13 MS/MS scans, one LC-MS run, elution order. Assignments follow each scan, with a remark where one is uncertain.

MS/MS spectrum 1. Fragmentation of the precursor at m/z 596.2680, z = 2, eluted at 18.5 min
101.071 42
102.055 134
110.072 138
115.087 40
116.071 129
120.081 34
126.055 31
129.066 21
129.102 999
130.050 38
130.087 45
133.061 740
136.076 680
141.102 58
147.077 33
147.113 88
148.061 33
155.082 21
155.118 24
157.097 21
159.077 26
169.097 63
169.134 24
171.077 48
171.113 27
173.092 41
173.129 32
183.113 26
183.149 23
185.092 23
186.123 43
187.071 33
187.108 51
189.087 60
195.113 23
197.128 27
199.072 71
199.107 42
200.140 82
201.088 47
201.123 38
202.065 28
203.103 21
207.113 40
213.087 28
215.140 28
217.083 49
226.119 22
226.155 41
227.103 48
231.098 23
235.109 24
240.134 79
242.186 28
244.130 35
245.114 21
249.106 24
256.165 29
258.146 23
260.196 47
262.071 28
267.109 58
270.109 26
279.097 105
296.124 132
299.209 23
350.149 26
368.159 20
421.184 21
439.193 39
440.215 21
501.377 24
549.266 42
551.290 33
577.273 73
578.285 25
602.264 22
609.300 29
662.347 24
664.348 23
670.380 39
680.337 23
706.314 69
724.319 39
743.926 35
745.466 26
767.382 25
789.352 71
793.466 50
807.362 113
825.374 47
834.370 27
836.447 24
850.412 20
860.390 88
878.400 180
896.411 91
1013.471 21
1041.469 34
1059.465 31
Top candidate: ESAGIHETAYN
Certainty: 0.95
Also possible: none close
Monoisotopic mass: 1190.5204 Da
Fragment assignments: y(1) +N 133.061; y(2) +Y 296.124; b(2) +ES 217.083; b(7) 724.319; b(8) +T 825.374; b(9) +A 896.411; b(10) +Y 1059.465; y(2)-NH3 279.097; b(2)-H2O 199.072; b(3)-H2O 270.109; b(5)-H2O 440.215; b(6)-H2O 577.273; b(7)-H2O 706.314; b(8)-H2O 807.362; b(9)-H2O 878.400; b(10)-H2O 1041.469; a(1) 102.055; a(2) 189.087; AG-CO internal 101.071; AG internal 129.066; TA-H2O internal 155.082; SA internal 159.077; GI internal 171.113; TA internal 173.092; ET-CO internal 203.103; AY-CO internal 207.113; ET-H2O internal 213.087; ET internal 231.098; AY internal 235.109; HE internal 267.109; HET-H2O internal 350.149; HET internal 368.159; HETA internal 439.193; imm. H 110.072; imm. Y 136.076

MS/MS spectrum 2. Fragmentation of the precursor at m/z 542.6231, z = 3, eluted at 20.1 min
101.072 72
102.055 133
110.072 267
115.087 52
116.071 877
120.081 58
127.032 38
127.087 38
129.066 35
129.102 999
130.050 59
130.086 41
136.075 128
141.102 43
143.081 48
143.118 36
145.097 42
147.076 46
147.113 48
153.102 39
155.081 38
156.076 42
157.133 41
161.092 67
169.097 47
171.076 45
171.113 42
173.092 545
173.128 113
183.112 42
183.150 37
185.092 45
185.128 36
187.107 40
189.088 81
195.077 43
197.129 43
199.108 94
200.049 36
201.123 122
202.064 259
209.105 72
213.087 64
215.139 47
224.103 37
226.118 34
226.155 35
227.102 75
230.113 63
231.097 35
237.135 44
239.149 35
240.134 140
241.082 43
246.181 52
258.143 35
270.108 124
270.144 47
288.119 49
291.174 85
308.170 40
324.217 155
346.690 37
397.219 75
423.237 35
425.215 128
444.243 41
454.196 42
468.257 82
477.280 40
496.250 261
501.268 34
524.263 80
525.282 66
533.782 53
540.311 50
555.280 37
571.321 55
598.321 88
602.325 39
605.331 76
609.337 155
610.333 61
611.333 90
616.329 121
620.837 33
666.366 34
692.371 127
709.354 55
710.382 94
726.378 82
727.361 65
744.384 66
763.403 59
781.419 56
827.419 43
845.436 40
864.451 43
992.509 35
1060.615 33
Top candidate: STVHAITATQKTVDGP
Certainty: 0.99
Also possible: none close
Monoisotopic mass: 1624.8420 Da
Fragment assignments: y(1) +P 116.071; y(2) +G 173.092; y(3) +D 288.119; y(6) +KTV 616.329; y(7) +Q 744.384; y(8) +T 845.436; b(2) +ST 189.088; b(4) +VH 425.215; b(5) +A 496.250; b(6) +I 609.337; b(7) +T 710.382; b(8) +A 781.419; y(2)-H2O 155.081; y(3)-H2O 270.108; y(6)-H2O 598.321; y(7)-H2O 726.378; y(7)-NH3 727.361; y(8)-H2O 827.419; b(2)-H2O 171.076; b(3)-H2O 270.144; b(7)-H2O 692.371; b(7)-H2O²⁺ 346.690; b(8)-H2O 763.403; b(9)-H2O 864.451; b(10)-H2O 992.509; b(12)-H2O²⁺ 611.333; a(2) 161.092; a(4) 397.219; a(5) 468.257; AI-CO internal 157.133; TV-CO internal 173.128; TV-H2O internal 183.112; AI internal 185.128; IT-H2O internal 197.129; TV internal 201.123; HA internal 209.105; IT internal 215.139; TQ internal 230.113; VH internal 237.135; VHA internal 308.170; HAIT internal 423.237; KTVD internal 444.243; imm. Q 101.072; imm. H 110.072

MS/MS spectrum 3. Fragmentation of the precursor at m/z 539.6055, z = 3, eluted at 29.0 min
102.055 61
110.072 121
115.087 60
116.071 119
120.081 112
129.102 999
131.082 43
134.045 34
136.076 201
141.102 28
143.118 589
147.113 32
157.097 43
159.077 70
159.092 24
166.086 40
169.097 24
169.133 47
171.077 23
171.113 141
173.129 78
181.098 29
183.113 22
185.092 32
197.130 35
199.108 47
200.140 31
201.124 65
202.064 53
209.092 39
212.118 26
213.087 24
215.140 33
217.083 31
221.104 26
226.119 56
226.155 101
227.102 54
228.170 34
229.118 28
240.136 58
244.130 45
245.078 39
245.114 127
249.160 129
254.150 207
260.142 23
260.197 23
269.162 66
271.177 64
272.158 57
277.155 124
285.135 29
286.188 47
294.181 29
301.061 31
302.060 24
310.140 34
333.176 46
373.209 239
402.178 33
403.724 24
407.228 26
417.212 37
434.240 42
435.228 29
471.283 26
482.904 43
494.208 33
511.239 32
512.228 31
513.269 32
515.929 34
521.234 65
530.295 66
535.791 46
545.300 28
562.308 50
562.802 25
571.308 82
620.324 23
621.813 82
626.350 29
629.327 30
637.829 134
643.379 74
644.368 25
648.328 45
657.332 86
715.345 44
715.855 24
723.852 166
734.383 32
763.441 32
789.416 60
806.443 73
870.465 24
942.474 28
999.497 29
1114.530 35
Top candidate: AVGDWRKNIEDKAD
Certainty: 0.50
Also possible: none close
Fragment assignments: y(1) +D 134.045; y(3) +KA 333.176; y(10)²⁺ 637.829; y(12)²⁺ +GD 723.852; y(12)³⁺ 482.904; y(13)³⁺ +V 515.929; b(2) +AV 171.113; b(7)²⁺ 407.228; y(12)-NH3²⁺ 715.345; a(2) 143.118; a(3) 200.140; imm. E 102.055; imm. W 159.092

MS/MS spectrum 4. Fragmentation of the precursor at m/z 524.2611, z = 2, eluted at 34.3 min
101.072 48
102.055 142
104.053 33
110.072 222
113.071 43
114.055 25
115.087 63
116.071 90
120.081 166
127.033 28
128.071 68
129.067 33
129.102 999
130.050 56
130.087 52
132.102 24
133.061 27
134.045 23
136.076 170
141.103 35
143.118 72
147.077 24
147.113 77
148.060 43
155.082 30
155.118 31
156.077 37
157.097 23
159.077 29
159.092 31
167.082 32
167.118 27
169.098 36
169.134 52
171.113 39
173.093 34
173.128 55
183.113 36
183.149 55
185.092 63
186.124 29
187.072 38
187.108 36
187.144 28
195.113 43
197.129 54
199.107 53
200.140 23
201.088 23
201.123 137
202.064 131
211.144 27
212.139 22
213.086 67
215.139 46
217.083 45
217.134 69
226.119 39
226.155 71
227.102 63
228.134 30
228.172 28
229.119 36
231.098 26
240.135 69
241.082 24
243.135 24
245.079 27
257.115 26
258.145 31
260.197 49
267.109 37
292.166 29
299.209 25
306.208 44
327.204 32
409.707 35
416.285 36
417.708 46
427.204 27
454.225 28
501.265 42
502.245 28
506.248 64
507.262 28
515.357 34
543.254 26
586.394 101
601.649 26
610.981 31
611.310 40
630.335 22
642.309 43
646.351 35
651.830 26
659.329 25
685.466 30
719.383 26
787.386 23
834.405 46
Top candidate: no reliable match

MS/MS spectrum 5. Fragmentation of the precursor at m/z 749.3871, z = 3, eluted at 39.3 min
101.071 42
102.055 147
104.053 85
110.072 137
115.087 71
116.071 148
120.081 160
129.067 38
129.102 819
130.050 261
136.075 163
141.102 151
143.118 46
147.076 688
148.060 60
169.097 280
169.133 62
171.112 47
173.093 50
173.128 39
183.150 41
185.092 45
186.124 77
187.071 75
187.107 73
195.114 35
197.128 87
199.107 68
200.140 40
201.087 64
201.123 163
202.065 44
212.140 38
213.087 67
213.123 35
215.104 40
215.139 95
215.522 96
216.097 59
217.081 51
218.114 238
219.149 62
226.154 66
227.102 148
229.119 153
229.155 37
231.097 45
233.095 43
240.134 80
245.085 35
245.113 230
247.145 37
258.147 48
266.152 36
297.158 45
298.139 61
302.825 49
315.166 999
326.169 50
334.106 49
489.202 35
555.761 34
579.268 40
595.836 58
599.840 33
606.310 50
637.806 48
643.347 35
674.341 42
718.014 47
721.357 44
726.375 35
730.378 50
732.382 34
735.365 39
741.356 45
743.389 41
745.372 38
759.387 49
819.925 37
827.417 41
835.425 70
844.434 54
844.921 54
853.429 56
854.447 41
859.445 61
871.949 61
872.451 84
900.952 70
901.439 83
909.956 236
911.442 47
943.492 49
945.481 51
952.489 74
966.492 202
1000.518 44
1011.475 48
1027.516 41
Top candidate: VEMEKKLEKGEAIDSMIPAQ
Certainty: 0.90
Also possible: none close
Monoisotopic mass: 2245.1334 Da
Fragment assignments: y(1) +Q 147.076; y(2) +A 218.114; y(3) +P 315.166; y(9) 945.481; b(2) +VE 229.119; b(4) +ME 489.202; b(15)²⁺ 844.434; b(16)²⁺ +M 909.956; b(17)²⁺ +I 966.492; y(1)-H2O 129.067; y(1)-NH3 130.050; y(2)-NH3 201.087; y(3)-H2O 297.158; y(3)-NH3 298.139; y(18)-H2O²⁺ 1000.518; b(15)-H2O²⁺ 835.425; b(16)-H2O²⁺ 900.952; b(16)-NH3²⁺ 901.439; a(2) 201.123; DSM internal 334.106; imm. Q 101.071; imm. E 102.055; imm. M 104.053

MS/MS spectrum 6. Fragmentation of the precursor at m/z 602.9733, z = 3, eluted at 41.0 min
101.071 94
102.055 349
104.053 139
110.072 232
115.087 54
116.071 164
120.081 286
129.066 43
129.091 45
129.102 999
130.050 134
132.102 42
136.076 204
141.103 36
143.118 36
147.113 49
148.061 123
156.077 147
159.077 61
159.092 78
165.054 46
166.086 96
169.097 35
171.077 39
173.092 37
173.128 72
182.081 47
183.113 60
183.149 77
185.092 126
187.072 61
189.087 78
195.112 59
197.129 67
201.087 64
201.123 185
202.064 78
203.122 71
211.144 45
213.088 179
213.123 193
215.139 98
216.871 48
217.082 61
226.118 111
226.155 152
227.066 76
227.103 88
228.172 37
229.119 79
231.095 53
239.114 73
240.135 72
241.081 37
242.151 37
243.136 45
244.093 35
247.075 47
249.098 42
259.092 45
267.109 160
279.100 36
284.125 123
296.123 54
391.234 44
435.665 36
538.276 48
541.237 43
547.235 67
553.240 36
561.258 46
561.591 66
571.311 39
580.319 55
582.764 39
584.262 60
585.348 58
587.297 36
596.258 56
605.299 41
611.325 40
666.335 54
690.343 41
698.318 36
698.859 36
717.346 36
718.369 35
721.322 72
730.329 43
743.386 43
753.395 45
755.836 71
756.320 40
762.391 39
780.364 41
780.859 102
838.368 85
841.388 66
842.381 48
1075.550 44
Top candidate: no reliable match

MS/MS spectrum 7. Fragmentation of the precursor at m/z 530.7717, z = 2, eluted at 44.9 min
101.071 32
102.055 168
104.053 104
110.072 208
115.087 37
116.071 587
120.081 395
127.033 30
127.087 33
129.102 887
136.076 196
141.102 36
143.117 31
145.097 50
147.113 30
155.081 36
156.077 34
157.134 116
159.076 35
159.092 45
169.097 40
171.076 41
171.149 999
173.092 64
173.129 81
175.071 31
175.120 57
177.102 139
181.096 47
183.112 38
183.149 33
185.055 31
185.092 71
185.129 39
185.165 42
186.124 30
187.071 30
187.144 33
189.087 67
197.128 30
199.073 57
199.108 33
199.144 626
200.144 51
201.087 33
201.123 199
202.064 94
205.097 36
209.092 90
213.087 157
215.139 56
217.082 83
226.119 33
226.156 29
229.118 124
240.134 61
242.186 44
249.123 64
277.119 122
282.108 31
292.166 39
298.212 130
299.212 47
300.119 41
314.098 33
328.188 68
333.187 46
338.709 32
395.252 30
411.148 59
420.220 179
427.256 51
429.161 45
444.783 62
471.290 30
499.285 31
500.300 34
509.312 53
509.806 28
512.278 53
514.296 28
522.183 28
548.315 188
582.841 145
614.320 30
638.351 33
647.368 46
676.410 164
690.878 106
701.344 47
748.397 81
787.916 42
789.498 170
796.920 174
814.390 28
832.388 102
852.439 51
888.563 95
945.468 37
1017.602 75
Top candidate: KGEAIDSMIP
Certainty: 0.85
Also possible: none close
Monoisotopic mass: 1059.5270 Da
Fragment assignments: y(1) +P 116.071; b(2) +KG 186.124; b(5) +EAI 499.285; b(6) +D 614.320; b(7) +S 701.344; b(8) +M 832.388; b(9) +I 945.468; b(2)-NH3 169.097; a(5) 471.290; imm. E 102.055; imm. M 104.053

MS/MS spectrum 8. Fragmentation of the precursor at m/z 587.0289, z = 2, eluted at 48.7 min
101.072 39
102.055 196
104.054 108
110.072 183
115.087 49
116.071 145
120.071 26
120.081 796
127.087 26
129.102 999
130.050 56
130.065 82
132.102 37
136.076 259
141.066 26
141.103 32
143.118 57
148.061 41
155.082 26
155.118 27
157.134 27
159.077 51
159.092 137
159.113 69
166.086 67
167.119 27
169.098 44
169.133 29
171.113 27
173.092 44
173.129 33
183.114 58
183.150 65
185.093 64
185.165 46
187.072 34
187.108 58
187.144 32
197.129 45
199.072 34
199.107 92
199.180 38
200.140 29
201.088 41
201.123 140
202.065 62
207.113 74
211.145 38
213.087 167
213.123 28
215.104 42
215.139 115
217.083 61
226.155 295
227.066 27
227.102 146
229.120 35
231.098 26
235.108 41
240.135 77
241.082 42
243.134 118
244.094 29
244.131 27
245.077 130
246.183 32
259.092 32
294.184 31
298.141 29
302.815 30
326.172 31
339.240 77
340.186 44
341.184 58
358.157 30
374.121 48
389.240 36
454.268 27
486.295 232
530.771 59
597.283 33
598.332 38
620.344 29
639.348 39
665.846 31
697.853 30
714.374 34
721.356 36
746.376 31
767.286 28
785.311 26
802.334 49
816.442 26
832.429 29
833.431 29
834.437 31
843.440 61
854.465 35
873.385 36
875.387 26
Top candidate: not identified

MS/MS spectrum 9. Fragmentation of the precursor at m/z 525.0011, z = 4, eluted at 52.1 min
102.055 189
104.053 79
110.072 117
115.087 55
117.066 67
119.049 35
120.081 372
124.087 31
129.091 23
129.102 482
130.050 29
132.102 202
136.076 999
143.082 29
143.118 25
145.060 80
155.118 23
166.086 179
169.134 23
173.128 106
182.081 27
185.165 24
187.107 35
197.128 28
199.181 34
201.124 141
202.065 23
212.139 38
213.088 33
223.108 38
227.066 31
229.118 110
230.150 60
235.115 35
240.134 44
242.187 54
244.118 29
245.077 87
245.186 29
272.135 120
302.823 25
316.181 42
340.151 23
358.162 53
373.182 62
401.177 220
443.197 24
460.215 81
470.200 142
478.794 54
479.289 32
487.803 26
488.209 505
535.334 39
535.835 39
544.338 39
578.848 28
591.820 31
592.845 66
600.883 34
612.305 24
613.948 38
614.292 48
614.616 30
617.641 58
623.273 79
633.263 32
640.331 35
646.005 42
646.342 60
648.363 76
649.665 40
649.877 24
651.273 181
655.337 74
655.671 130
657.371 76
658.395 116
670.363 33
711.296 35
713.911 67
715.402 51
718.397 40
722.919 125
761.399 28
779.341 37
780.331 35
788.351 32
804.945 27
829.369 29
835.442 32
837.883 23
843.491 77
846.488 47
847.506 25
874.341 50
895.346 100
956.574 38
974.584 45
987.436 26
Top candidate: not identified

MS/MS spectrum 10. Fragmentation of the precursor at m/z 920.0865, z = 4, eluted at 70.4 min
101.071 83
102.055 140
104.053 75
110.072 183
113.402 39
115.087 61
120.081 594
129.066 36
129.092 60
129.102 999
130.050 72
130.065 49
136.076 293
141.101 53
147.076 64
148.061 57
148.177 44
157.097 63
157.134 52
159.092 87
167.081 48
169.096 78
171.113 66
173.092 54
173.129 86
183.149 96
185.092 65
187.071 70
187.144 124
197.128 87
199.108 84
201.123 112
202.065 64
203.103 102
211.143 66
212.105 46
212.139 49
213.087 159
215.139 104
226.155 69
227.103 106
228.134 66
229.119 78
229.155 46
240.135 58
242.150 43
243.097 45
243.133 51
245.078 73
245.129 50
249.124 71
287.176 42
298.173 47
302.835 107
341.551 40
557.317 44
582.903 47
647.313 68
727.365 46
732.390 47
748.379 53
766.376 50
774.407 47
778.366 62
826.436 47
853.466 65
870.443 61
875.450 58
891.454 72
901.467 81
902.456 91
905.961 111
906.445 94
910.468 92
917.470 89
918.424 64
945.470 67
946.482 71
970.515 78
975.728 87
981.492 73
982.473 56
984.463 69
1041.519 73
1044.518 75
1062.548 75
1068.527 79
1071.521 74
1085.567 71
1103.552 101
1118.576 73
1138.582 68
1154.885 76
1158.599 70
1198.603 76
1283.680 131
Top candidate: none found

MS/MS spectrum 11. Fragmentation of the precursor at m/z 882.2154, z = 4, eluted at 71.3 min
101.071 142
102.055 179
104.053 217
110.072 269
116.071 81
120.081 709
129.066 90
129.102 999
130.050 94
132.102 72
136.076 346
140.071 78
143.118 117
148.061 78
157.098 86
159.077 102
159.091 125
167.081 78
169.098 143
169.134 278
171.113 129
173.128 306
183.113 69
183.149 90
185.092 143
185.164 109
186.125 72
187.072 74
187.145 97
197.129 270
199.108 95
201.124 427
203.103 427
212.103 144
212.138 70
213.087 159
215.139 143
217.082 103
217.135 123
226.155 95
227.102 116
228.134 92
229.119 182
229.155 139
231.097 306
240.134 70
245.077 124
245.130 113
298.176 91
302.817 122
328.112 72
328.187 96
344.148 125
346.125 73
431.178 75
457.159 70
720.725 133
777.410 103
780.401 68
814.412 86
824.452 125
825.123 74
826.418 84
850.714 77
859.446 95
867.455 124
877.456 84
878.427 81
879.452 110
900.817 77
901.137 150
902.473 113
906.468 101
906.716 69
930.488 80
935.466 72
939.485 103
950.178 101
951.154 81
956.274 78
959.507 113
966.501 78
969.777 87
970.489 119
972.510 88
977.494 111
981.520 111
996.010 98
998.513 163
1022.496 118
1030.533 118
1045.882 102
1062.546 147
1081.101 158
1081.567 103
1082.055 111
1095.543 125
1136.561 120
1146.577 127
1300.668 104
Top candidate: none found

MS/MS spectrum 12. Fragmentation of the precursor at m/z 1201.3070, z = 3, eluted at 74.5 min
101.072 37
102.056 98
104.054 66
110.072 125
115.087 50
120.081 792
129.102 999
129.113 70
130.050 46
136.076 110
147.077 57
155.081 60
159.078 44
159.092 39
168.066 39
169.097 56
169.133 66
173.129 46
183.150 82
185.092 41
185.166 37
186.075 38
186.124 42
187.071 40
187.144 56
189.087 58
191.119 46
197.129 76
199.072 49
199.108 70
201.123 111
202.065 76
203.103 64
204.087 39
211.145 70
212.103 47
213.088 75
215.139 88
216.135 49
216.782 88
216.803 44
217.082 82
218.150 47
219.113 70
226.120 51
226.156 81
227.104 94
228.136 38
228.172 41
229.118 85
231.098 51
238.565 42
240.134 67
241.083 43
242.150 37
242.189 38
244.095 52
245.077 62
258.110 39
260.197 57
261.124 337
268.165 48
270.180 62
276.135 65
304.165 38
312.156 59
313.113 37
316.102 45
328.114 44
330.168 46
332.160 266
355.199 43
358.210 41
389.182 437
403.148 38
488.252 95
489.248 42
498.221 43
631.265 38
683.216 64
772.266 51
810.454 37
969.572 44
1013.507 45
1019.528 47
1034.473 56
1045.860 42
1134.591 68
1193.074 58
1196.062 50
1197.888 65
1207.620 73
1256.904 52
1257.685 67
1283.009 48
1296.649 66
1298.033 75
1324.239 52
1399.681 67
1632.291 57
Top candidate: not identified

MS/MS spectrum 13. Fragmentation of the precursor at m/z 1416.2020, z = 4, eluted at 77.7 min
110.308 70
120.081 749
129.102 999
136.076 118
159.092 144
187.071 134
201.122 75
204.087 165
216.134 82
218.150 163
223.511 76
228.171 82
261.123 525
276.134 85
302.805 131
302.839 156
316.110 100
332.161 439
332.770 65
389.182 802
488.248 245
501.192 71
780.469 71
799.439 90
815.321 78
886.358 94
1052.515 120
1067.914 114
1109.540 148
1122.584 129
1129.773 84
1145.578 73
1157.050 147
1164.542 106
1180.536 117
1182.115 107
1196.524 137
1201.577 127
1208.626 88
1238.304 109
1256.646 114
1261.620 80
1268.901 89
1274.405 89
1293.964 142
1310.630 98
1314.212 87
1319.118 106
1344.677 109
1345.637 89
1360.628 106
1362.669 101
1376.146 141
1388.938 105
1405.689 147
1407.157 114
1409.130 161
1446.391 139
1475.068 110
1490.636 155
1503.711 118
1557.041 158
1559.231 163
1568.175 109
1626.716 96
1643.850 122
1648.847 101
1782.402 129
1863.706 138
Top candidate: unidentified

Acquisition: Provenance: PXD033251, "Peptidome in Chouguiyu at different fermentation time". organism=Siniperca chuatsi. Sample details: material: fermented fish (Chouguiyu); treatment: spontaneous fermentation; time: 8 days fermentation; extract: peptide extract (0.01 M HCl, ethanol deproteinised). Data were acquired on peptides that had not been treated with a protease. Spectra were acquired by HCD fragmentation; the instrument was Q Exactive HF.